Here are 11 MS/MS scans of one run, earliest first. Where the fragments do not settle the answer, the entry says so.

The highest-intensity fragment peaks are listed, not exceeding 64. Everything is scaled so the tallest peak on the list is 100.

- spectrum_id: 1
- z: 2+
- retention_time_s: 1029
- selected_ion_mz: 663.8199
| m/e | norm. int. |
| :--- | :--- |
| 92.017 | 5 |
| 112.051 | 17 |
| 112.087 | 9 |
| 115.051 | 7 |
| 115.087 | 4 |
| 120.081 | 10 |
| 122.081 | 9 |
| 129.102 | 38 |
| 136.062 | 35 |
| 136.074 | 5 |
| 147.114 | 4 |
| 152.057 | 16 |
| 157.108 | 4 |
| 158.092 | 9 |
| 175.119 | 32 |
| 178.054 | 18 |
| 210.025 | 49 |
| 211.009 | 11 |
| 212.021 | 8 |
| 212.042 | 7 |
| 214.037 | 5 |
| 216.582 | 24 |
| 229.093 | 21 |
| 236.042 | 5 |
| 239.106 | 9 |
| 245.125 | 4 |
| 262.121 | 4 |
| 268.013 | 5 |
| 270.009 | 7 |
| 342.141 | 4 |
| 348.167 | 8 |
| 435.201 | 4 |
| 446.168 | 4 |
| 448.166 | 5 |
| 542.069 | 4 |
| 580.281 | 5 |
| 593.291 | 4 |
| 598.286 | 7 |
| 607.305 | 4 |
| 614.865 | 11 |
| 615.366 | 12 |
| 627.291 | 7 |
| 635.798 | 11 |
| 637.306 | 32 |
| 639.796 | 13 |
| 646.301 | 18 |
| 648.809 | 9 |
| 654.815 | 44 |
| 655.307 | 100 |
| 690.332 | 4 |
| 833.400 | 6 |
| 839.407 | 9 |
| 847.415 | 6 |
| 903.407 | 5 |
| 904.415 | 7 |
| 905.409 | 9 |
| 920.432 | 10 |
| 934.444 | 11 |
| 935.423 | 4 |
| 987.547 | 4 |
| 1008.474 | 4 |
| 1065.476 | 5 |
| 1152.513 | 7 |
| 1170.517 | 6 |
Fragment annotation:
- y1 +R, 175.119
- y6, 580.281
- y7 +G, 637.306
- b2 +GG, 115.051
- b3 +N, 229.093
- b7, 690.332
- b11, 1008.474
- b12 +G, 1065.476
- b13 +S, 1152.513
- y1-H2O, 157.108
- y1-NH3, 158.092
- y2-NH3, 245.125
- y9-NH3, 847.415
- y10-NH3, 934.444
- y12-NH3++, 598.286
- b5-NH3, 446.168
- p-H2O++, 654.815
- p-NH3++, 655.307
- int GGF, 262.121
- R-NH3 immonium, 112.087
- F immonium, 120.081
Possible identities:
#1 GGNFSGR[Methyl]GGFGGSR	0.85
#2 another sequence or form	0.15
Modifications: methylation on R7 | Precursor mass error: +2.1 ppm | Matched intensity: 42% | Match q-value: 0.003 | Neutral mass: 1325.625 Da

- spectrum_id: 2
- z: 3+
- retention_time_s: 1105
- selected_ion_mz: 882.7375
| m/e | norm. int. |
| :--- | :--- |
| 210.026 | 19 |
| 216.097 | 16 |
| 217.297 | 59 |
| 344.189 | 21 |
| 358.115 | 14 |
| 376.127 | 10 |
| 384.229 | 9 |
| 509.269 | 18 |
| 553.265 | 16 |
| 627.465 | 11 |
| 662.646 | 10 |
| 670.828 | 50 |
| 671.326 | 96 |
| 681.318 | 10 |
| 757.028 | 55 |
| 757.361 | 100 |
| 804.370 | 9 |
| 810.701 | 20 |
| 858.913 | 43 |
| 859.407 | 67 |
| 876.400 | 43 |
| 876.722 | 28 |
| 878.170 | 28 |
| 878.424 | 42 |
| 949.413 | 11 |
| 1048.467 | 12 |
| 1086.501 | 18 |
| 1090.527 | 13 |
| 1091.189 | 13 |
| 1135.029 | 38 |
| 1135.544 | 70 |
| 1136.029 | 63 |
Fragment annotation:
- y5++, 344.189
- y8++ +KSD, 509.269
- y14++, 858.913
- y18++, 1086.501
- y19++ +P, 1135.029
- y19+++, 757.028
- b2 +NT, 216.097
- b3 +C[Carbamidomethyl], 376.127
- b3-H2O, 358.115
- b18-H2O++, 1048.467
- p-NH3+++, 876.400
- int PKDDPQ, 681.318
- y19+++ 13C, 757.361
- y14++ 13C, 859.407
Possible identities:
#1 NTC[Carbamidomethyl]PPKDDPQVMEDKSDRPVC[Carbamidomethyl]R picked at isotope +2	0.90
Modifications: carbamidomethylation on C3 and carbamidomethylation on C21 | Matched intensity: 45% | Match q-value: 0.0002 | Protein's organism: Homo sapiens | Neutral mass: 2645.191 Da (M+2 peak)

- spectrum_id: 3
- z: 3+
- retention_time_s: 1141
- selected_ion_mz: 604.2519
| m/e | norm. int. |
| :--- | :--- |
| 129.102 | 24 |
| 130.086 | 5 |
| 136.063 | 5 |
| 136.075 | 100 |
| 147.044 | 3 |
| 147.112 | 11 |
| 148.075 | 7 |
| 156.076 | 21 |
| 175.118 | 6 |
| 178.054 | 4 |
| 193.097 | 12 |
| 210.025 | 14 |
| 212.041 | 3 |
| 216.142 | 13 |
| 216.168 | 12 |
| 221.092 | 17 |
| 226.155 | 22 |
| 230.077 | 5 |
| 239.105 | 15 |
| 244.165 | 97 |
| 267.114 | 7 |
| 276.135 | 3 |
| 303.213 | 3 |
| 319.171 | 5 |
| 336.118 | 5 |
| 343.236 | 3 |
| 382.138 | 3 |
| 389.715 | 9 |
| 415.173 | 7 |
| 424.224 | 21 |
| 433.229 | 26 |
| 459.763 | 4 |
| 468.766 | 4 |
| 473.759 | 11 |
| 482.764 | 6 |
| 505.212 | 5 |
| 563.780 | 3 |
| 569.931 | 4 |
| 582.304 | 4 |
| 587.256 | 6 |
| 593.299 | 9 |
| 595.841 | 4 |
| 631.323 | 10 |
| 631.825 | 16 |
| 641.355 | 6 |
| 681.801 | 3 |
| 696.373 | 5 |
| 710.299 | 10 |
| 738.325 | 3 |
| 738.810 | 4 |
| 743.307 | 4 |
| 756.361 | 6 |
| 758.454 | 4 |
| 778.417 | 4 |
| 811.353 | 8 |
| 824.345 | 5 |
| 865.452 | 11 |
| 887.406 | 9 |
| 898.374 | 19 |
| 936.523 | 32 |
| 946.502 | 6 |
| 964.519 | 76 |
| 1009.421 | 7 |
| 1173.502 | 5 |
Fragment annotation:
- y1 +H, 156.076
- y3 +C[Carbamidomethyl]V, 415.173
- y6 +TGH, 710.299
- y7 +T, 811.353
- y8 +S, 898.374
- y10 +FQ, 1173.502
- y10++, 587.256
- y14++, 738.325
- y16++ +GD, 824.345
- b2 +YG, 221.092
- b3 +D, 336.118
- y9-NH3, 1009.421
- y9-NH3++, 505.212
- a2, 193.097
- int GDG, 230.077
- Y immonium, 136.075
Possible identities:
#1 YGDGGSTFQSTTGHC[Carbamidomethyl]VH	0.99
Modifications: carbamidomethylation on C15 | Precursor mass error: -2.1 ppm | Matched intensity: 29% | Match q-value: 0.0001 | Protein's organism: Homo sapiens | Neutral mass: 1809.734 Da | Peptide ends: one end was not made by the enzyme

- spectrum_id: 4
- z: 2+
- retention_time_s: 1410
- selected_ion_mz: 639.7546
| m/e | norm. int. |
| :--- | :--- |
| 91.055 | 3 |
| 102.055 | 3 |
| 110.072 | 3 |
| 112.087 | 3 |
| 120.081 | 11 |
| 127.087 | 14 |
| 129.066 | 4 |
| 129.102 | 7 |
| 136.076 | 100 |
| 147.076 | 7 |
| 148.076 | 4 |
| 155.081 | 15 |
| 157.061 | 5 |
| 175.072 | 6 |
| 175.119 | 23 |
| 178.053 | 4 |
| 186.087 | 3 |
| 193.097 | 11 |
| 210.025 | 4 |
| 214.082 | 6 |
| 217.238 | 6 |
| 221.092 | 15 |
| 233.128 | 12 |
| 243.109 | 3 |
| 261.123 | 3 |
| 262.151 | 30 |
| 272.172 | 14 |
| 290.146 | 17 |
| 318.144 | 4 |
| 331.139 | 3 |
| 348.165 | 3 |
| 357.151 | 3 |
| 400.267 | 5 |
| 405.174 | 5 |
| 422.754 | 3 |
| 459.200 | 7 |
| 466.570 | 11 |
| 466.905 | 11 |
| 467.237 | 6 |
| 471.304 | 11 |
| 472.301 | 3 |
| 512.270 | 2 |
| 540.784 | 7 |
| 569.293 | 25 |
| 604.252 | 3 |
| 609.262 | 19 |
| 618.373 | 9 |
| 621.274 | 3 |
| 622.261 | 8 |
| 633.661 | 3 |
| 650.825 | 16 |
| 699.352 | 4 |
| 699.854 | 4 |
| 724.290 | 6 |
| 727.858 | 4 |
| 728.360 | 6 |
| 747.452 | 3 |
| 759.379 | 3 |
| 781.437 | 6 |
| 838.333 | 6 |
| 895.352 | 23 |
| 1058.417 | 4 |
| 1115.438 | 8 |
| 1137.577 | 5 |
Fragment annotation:
- y1 +R, 175.119
- y2 +D, 290.146
- y3 +D, 405.174
- y5 +GF, 609.262
- y6 +D, 724.290
- y7 +N, 838.333
- y8 +G, 895.352
- y9 +Y, 1058.417
- y10 +G, 1115.438
- b2 +YG, 221.092
- a2, 193.097
- R-NH3 immonium, 112.087
- F immonium, 120.081
- Y immonium, 136.076
Possible identities:
#1 YGYGNDGFDDR	0.99
Modifications: none | Precursor mass error: -0.2 ppm | Matched intensity: 43% | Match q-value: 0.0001 | Protein's organism: Homo sapiens | Neutral mass: 1277.495 Da | Peptide ends: one end was not made by the enzyme

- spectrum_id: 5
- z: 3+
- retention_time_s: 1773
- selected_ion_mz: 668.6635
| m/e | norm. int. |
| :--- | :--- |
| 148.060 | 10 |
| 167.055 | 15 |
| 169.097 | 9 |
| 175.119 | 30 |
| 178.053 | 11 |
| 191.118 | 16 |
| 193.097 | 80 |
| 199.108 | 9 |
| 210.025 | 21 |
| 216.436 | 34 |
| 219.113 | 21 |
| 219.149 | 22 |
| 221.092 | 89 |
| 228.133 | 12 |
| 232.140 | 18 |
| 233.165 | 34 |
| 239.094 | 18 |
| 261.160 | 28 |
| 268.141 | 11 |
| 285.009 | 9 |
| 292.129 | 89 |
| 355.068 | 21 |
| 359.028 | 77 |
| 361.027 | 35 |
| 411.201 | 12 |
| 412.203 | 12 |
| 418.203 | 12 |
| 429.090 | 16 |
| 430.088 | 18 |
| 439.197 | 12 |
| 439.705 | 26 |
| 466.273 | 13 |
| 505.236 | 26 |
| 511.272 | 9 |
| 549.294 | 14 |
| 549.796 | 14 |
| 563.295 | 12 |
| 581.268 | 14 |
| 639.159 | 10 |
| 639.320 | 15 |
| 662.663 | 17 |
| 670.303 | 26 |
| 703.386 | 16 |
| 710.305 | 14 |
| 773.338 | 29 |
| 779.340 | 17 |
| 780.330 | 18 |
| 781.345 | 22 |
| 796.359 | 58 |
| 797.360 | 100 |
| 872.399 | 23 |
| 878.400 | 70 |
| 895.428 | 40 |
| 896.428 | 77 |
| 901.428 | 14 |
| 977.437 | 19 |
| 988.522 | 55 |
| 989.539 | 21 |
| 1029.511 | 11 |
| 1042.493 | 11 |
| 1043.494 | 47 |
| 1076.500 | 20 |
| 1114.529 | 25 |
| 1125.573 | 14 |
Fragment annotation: nothing assigned
Possible identities: unidentified
Neutral mass: 2002.969 Da

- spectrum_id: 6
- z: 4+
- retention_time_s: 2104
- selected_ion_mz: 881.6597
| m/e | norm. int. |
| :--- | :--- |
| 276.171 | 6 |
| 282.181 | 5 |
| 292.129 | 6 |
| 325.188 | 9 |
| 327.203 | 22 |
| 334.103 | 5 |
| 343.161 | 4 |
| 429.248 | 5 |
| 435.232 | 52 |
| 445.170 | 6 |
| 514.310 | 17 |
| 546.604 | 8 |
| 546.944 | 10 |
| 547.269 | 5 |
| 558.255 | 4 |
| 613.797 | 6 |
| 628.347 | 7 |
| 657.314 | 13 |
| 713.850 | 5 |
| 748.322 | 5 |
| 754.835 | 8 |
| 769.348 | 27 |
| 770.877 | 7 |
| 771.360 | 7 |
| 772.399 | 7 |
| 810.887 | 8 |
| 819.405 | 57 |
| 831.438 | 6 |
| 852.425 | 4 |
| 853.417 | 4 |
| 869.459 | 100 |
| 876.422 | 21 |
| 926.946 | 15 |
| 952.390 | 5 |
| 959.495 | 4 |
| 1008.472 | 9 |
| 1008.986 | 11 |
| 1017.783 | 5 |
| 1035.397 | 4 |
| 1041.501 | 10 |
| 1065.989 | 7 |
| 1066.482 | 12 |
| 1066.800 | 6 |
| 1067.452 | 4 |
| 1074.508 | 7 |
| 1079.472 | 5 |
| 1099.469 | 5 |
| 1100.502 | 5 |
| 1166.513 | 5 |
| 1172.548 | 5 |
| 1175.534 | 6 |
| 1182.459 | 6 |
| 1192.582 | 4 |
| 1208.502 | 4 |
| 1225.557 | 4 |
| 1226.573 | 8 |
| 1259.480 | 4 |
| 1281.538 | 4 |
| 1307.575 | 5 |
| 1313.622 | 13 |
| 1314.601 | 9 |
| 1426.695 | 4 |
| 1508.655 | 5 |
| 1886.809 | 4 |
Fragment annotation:
- y4, 514.310
- y5 +N, 628.347
- y7 +GS, 772.399
- y8 +P, 869.459
- y8++, 435.232
- y10 +GD, 1041.501
- y12 +GQ, 1226.573
- y12++, 613.797
- y13 +S, 1313.622
- y13++, 657.314
- y14 +L, 1426.695
- y14++, 713.850
- y15++ +N, 770.877
- y16++ +P, 819.405
- y16+++, 546.604
- y17++ +N, 876.422
- y18++ +T, 926.946
- y19++ +Y, 1008.472
- y20++ +D, 1065.989
- y22++ +TW[Dioxidation], 1225.557
- y28+++, 1066.482
- b3 +LNV, 327.203
- b7, 831.438
- b8 +Q, 959.495
- b9 +D, 1074.508
- b12 +TW[Dioxidation]D, 1508.655
- b12++, 754.835
- b15 +YTN, 1886.809
- y8-NH3, 852.425
- y16-NH3++, 810.887
- y21-NH3++, 1166.513
- int FK, 276.171
- int PNL, 325.188
- int W[Dioxidation]D, 334.103
Possible identities:
#1 LNVFKNDQDTW[Dioxidation]DYTNPNLSGQGDPGSNPNKR	0.85
#2 another sequence or form	0.15
Modifications: dioxidation on W11 | Precursor mass error: +1.7 ppm | Matched intensity: 72% | Protein's organism: Homo sapiens | Neutral mass: 3522.610 Da

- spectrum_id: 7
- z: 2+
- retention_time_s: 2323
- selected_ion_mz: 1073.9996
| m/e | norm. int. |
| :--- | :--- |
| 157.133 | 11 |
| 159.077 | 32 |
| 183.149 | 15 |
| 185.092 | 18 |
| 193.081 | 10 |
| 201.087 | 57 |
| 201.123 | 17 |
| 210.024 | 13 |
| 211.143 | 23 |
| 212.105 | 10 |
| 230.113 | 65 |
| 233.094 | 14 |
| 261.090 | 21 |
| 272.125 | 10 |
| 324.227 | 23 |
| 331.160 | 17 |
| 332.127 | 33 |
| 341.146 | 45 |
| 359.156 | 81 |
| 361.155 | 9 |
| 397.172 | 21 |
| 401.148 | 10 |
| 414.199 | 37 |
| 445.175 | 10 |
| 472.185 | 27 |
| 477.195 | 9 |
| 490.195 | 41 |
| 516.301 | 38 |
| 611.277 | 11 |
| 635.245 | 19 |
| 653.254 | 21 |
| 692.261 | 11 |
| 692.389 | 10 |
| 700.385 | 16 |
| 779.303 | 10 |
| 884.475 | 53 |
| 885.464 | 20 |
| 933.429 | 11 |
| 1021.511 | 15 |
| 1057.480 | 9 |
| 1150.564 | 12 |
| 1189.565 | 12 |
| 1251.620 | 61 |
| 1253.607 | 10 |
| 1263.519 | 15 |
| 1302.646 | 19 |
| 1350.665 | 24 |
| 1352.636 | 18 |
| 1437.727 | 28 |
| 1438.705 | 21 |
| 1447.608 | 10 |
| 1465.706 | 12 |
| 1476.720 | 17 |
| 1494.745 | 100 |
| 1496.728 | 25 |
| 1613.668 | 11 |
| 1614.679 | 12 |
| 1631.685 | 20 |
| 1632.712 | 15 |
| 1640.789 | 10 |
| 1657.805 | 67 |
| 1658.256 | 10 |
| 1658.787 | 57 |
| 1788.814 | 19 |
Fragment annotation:
- y2 +SS, 193.081
- y5 +PLL, 516.301
- y7 +PS, 700.385
- y9 +PS, 884.475
- y11 +EH, 1150.564
- y12 +T, 1251.620
- y13 +V, 1350.665
- y14 +S, 1437.727
- y15 +G, 1494.745
- y16 +Y, 1657.805
- y17 +M, 1788.814
- b2 +SA, 159.077
- b3 +A, 230.113
- b4 +E, 359.156
- b5 +M, 490.195
- b6 +Y, 653.254
- b12, 1263.519
- b14 +PS, 1447.608
- b16 +PS, 1631.685
- y15-H2O, 1476.720
- b3-H2O, 212.105
- b4-H2O, 341.146
- b5-H2O, 472.185
- b6-H2O, 635.245
- b7-H2O, 692.261
- b8-H2O, 779.303
- b16-H2O, 1613.668
- a4, 331.160
- int PL-CO, 183.149
- int PS, 185.092
- int AE, 201.087
- int VT, 201.123
- int PL, 211.143
- int EM-CO, 233.094
- int EM, 261.090
- int AAE, 272.125
- int PLL, 324.227
- int AEM, 332.127
- b16-H2O 13C, 1614.679
Possible identities:
#1 SAAEMYGSVTEHPSPSPLLSS	0.99
Modifications: none | Precursor mass error: -2.0 ppm | Matched intensity: 73% | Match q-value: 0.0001 | Protein's organism: Homo sapiens | Neutral mass: 2145.985 Da | Peptide ends: one end was not made by the enzyme

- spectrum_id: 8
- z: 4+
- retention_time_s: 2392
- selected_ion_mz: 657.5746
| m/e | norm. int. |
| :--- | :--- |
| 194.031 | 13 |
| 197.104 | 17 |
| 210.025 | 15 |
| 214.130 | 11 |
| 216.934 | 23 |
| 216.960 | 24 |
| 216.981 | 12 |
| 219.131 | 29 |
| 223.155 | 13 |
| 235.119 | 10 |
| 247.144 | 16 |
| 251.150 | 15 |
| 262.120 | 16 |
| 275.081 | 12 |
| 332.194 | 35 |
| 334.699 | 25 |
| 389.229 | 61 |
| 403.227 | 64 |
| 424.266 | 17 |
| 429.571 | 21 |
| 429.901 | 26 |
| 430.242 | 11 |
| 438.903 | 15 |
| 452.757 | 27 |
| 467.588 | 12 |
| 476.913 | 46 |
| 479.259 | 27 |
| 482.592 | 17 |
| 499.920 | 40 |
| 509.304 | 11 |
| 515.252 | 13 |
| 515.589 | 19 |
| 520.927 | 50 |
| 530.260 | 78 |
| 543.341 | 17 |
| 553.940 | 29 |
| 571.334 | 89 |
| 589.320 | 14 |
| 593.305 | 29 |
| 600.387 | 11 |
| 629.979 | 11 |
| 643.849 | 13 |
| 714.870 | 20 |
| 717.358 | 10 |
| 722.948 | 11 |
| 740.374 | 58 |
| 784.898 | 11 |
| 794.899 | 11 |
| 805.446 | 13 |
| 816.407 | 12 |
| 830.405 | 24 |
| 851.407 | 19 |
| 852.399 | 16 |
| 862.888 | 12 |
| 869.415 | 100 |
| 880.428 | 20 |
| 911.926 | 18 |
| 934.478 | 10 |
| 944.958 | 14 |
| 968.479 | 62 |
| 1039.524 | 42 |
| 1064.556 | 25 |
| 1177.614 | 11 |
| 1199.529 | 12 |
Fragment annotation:
- y3 +GQK, 332.194
- y4 +F, 479.259
- y5 +N, 593.305
- y6 +F, 740.374
- y7 +E, 869.415
- y8 +V, 968.479
- y9 +A, 1039.524
- y15++, 911.926
- b2 +GR, 214.130
- b4 +PL, 424.266
- b5 +F, 571.334
- b6++ +P, 334.699
- b7 +H, 805.446
- b7++, 403.227
- b8++ +V, 452.757
- b9++ +L, 509.304
- b10 +C[Carbamidomethyl], 1177.614
- b10++, 589.320
- b11+++ +H, 438.903
- b12++ +N, 714.870
- b12+++, 476.913
- b13+++ +C[Carbamidomethyl], 530.260
- b14++ +A, 830.405
- b14+++, 553.940
- b16+++ +VE, 629.979
- y7-H2O, 851.407
- y7-NH3, 852.399
- b2-NH3, 197.104
- a5, 543.341
- int PH, 235.119
- int FN, 262.120
- int NC[Carbamidomethyl], 275.081
Possible identities:
#1 GRPLFPHVLC[Carbamidomethyl]HNC[Carbamidomethyl]AVEFNFGQK	0.99
Modifications: carbamidomethylation on C10 and carbamidomethylation on C13 | Precursor mass error: +0.3 ppm | Matched intensity: 62% | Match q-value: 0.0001 | Protein's organism: Homo sapiens | Neutral mass: 2626.269 Da | Peptide ends: one end was not made by the enzyme

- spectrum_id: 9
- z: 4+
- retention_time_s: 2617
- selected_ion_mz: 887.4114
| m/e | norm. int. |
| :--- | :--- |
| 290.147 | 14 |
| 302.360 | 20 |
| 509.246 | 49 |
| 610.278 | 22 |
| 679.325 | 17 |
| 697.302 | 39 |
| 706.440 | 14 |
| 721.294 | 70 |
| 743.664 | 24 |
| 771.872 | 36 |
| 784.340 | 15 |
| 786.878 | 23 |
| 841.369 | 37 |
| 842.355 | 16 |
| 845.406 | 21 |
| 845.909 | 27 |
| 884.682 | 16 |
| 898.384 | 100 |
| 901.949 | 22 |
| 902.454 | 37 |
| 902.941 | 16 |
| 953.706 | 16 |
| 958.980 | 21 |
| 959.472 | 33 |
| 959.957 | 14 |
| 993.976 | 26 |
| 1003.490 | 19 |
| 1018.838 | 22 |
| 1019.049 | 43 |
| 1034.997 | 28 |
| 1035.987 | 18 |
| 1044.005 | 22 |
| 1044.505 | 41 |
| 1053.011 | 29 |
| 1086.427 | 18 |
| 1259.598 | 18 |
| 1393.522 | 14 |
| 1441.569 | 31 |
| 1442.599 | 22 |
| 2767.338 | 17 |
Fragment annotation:
- y5, 509.246
- y7 +GM, 697.302
- y8 +S, 784.340
- y9 +G, 841.369
- y10 +G, 898.384
- y12 +GM, 1086.427
- y17, 1441.569
- y17++, 721.294
- b12++, 771.872
- b13++ +F, 845.406
- b14++ +L, 901.949
- b15++ +N, 958.980
- b17++ +ST, 1053.011
- b16-NH3++, 993.976
- b17-H2O++, 1044.005
- b17-NH3++, 1044.505
- b13++ 13C, 845.909
- b14++ 13C, 902.454
Possible identities:
#1 DKNNMQHRYIELFLNSTPGGGSGMGGSGMGGYGR picked at isotope +1	0.90
Modifications: none | Matched intensity: 59% | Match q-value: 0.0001 | Protein's organism: Homo sapiens | Neutral mass: 3545.616 Da (M+1 peak)

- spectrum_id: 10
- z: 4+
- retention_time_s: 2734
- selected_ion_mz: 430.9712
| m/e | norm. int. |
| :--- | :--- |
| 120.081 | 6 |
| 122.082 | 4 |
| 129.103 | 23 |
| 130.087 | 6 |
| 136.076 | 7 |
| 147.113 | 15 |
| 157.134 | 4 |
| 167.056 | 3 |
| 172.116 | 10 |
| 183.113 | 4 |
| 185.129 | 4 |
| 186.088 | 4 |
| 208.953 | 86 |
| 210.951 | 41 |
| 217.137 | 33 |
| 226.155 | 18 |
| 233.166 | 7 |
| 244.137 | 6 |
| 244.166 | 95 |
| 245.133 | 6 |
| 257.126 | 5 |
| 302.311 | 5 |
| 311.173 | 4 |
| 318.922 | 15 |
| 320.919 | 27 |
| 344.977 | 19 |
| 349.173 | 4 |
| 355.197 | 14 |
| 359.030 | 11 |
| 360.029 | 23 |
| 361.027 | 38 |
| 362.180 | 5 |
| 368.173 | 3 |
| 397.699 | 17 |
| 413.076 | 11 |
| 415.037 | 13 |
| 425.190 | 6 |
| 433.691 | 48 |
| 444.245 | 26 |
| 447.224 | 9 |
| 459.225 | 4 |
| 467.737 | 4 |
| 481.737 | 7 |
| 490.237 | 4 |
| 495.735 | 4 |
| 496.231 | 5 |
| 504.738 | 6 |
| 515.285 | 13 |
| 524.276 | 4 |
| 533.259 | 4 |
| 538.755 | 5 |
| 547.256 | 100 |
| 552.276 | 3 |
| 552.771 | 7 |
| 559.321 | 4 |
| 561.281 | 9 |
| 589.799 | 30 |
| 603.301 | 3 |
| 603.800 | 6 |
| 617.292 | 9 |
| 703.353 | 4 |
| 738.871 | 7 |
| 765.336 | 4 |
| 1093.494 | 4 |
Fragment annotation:
- y1 +K, 147.113
- y2 +P, 244.166
- y4 +AE, 444.245
- y5 +A, 515.285
- y9++, 504.738
- y10++ +L, 561.281
- y13++ +GQV, 703.353
- y14++ +A, 738.871
- b2 +MI, 245.133
- b10, 1093.494
- y1-H2O, 129.103
- y1-NH3, 130.087
- y2-H2O, 226.155
- y3-H2O, 355.197
- y9-H2O++, 495.735
- y10-H2O++, 552.276
- y10-NH3++, 552.771
- a2, 217.137
- int AGQ, 257.126
Possible identities:
#1 MIAGQVLDINLAAEPK + a calcium ion in place of two protons (+37.947 Da) (site open)	0.90
Protein's organism: Homo sapiens | Neutral mass: 1719.856 Da

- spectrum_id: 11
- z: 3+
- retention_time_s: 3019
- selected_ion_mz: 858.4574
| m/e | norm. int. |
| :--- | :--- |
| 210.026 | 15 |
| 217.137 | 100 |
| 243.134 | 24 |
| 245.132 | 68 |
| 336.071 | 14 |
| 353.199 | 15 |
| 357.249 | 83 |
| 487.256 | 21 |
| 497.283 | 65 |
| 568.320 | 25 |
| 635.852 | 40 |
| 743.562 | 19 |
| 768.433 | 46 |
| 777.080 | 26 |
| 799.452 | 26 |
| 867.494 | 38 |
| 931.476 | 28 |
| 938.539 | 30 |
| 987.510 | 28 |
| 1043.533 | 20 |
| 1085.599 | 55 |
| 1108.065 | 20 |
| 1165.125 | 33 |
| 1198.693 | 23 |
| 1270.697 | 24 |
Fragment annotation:
- y3 +PLK, 357.249
- y7, 799.452
- y19++, 1108.065
- b2 +MI, 245.132
- b4 +LE, 487.256
- b17++, 987.510
- a2, 217.137
Possible identities:
#1 MILEIMQKEADETKLAEEIPLK picked at isotope +1	0.80
#2 MILEIMQ[Deamidated]KEADETKLAEEIPLK	0.10
Protein's organism: Homo sapiens | Neutral mass: 2572.350 Da (M+1 peak)

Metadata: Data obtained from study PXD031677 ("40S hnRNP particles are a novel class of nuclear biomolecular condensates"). The sample was sourced from Homo sapiens. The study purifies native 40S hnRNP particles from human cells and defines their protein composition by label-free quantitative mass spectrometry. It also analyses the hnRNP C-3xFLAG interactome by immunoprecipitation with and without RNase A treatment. The proteins had been digested by trypsin.